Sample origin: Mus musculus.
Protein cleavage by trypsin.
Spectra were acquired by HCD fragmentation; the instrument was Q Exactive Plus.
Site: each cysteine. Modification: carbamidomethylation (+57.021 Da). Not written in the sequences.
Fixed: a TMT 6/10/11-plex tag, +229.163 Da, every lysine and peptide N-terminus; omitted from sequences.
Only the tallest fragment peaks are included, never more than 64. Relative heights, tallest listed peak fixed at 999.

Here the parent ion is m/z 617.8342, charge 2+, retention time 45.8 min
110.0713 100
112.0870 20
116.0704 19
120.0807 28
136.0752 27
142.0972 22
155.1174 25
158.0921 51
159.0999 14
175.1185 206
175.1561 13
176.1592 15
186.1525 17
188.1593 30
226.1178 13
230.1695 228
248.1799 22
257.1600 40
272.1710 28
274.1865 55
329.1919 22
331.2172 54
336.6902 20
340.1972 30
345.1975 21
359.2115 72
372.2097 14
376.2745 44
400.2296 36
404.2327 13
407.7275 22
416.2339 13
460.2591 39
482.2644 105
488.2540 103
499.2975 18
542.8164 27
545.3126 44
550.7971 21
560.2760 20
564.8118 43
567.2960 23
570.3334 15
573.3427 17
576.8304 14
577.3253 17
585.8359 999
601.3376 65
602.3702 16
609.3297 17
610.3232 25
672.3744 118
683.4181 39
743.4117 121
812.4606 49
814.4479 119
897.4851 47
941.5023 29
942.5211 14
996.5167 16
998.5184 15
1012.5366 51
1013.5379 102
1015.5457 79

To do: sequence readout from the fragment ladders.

With m/z 617.8342 and charge 2+, the precursor has a neutral mass of 1233.654 Da.

b series, N-terminal end first, starting from the mass of a proton (1.007):
b1 359.2115: +358.2042 = E with the terminal +229.16
b2 488.2540: +129.0425 = E
b3 601.3376: +113.0836 = L/I
b4 672.3744: +71.0368 = A
b5 743.4117: +71.0373 = A
b6 814.4479: +71.0362 = A
From the last b ion to the whole peptide (MH+ - H2O): 402.20 = a gap, not read here

The steps fix EELAAA[402.20 Da], where a mass stands for residues that they leave open. Read L as L or I.

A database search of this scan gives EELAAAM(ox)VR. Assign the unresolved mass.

- M(ox)VR: calculated 402.205, observed 402.20
The peptide's calculated mass is 1233.659 Da.

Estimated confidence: 99%
Ion assignments: y(1) at 175.1185, y(2) at 274.1865, b(1) at 359.2115, b(2) at 488.2540, b(3) at 601.3376, b(4) at 672.3744, b(5) at 743.4117, b(6) at 814.4479, y(1)-NH3 at 158.0921, y(2)-NH3 at 257.1600, y(5)-CH4SO at 499.2975, y(6)-CH4SO at 570.3334, y(7)-CH4SO at 683.4181, y(8)-CH4SO at 812.4606, b(7)-CH4SO at 897.4851, a(1) at 331.2172, a(2) at 460.2591, a(3) at 573.3427, parent-CH4SO^2 at 585.8359, imm. R-NH3 at 112.0870, intact tag at 230.1695